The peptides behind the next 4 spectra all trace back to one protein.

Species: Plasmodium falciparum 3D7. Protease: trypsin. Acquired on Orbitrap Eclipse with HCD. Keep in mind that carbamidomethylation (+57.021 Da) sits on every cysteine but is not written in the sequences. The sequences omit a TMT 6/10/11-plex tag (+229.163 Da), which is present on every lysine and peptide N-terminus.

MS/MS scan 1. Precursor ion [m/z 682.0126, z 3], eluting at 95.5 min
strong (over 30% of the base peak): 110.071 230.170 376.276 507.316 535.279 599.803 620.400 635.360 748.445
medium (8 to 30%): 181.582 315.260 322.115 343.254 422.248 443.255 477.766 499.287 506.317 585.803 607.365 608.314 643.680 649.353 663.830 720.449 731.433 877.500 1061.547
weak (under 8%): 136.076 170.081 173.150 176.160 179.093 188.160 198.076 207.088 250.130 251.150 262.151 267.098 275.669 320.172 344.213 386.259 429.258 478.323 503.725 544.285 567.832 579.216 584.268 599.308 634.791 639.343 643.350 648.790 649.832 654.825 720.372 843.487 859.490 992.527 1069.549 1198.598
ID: IYELHS(ph)DEQLMK, 0.99
Fragment ions: imm H (110.071), imm Y (136.076), intact tag (230.170), LH internal (251.150), a1 (315.260), b1 (343.254), y1 (376.276), b5 2+ (443.255), b6-H3PO4 2+ (477.766), a2 (478.323), b2 (506.317), y2 (507.316), b7-H3PO4 2+ (535.279), b7 2+ (584.268), b8-H3PO4 2+ (599.803), a3 (607.365), y3 (620.400), b3 (635.360), b8 2+ (648.790), p-H3PO4 3+ (649.353), b9-H3PO4 2+ (663.830), b10-H3PO4 2+ (720.372), a4 (720.449), y4-NH3 (731.433), b4 (748.445), y5-H2O (859.490), y5 (877.500), y6 (992.527), y7-H3PO4 (1061.547), b7-H3PO4 (1069.549), b8-H3PO4 (1198.598)

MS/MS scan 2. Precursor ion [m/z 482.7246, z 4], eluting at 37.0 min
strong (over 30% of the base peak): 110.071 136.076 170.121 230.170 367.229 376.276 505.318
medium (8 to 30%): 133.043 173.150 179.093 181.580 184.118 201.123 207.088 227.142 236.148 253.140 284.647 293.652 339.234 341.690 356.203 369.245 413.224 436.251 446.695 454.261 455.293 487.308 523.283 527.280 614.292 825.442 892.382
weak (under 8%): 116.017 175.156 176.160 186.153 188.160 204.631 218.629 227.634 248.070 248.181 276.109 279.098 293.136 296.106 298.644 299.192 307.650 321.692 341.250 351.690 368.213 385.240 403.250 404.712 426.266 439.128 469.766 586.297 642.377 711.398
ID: HSCYDINS(ph)HEK, 0.99
Fragment ions: imm H (110.071), imm C(cam) (133.043), imm Y (136.076), b1 2+ (184.118), b2-H2O 2+ (218.629), b2 2+ (227.634), intact tag (230.170), SC internal (248.070), YD internal (279.098), b3-H2O 2+ (298.644), b3 2+ (307.650), y3 2+ (321.692), a1 (339.234), y4-H3PO4 2+ (356.203), b1 (367.229), y1 (376.276), y5-H3PO4 2+ (413.224), a2 (426.266), b2-H2O (436.251), CYD internal (439.128), b5 2+ (446.695), b2 (454.261), y6-H3PO4 2+ (469.766), y2-H2O (487.308), y2 (505.318), y7-H3PO4 2+ (527.280), a3 (586.297), b3 (614.292), y3 (642.377), y4-H3PO4 (711.398), y5-H3PO4 (825.442), b5 (892.382)

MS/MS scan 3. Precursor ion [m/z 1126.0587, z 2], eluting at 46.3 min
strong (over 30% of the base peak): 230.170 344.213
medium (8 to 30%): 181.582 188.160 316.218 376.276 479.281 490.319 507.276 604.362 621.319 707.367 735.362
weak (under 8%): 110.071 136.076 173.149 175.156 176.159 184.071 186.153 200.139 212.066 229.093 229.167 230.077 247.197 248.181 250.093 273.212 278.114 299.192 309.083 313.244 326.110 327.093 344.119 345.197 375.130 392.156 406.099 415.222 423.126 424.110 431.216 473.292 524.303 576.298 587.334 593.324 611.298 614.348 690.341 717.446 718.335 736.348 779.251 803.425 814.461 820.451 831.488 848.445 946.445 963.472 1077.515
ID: NYNNIDNNNDNINNK, 0.99
Fragment ions: imm Y (136.076), NN internal (229.093), DN internal (230.077), intact tag (230.170), YN internal (278.114), a1 (316.218), DNN internal (344.119), b1 (344.213), y1 (376.276), YNN internal (392.156), y2-NH3 (473.292), a2 (479.281), y2 (490.319), b2 (507.276), y3-NH3 (587.334), a3 (593.324), y3 (604.362), b3 (621.319), a4 (707.367), y4 (717.446), b4-NH3 (718.335), b4 (735.362), y5-NH3 (814.461), a5 (820.451), y5 (831.488), b5 (848.445), b6-NH3 (946.445), b6 (963.472), b7 (1077.515)

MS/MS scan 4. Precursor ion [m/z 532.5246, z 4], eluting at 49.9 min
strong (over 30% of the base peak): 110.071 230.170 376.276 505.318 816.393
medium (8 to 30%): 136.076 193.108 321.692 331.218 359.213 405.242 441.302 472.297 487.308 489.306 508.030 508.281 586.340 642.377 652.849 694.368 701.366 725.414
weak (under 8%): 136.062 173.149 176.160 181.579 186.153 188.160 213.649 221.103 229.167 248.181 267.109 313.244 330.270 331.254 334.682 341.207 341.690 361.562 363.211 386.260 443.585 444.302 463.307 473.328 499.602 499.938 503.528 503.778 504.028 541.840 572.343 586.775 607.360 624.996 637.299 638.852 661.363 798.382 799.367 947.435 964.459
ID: EINDDMKT(ph)HEK, 0.99
Fragment ions: imm H (110.071), intact tag (230.170), HE internal (267.109), y3 2+ (321.692), a1 (331.218), b1 (359.213), y4-H3PO4 2+ (363.211), y1 (376.276), a2 (444.302), b2 (472.297), y2-H2O (487.308), MK internal (489.306), y2 (505.318), p-H3PO4 4+ (508.030), p-H3PO4 4+ isotope (508.281), y5-H3PO4 2+ (541.840), b3 (586.340), y6-H3PO4 2+ (607.360), y3 (642.377), b7 2+ (652.849), b8-H3PO4 2+ (694.368), b4 (701.366), y4-H3PO4 (725.414), b5-H2O (798.382), b5-NH3 (799.367), b5 (816.393), b6 (947.435)

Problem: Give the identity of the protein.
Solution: Ubiquitin carboxyl-terminal hydrolase, putative (PF3D7_0726500, Q8IBJ1).